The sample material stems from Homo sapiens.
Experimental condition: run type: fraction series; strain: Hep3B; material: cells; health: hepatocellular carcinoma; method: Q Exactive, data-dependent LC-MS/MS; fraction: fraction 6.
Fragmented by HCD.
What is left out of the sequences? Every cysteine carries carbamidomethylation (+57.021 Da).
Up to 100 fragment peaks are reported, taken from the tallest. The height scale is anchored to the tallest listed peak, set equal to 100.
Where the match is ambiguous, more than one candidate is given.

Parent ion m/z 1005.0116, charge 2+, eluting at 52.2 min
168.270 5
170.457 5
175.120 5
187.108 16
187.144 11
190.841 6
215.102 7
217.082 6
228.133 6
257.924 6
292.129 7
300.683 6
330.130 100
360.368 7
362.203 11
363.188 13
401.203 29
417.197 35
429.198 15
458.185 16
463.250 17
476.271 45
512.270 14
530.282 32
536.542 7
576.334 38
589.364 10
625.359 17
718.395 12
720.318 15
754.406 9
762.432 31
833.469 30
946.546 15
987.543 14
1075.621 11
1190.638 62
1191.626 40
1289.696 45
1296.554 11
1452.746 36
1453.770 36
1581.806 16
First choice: VDDVQYVDEIASVLTSQK [99%]
Modified residues: none
Molecular formula: C87H141N21O33
Calculated mass: 2008.0001 Da
Precursor error: +4.3 ppm
Measured neutral mass: 2008.009 Da
Residues the ladder does not order: V1-D2, D8-E9, S12-V13, S16-K18
Fragment assignments: a(2) 187.108 | b(2) 215.102 | int(VQ) 228.133 | int(QY) 292.129 | b(3) 330.130 | y(3) 362.203 | a(4) 401.203 | b(4) 429.198 | int(DDVQ) 458.185 | y(4) 463.250 | y(5) 576.334 | b(6) 720.318 | y(7) 762.432 | y(8) 833.469 | y(9) 946.546 | y(11) 1190.638 | y(12) 1289.696 | y(13) 1452.746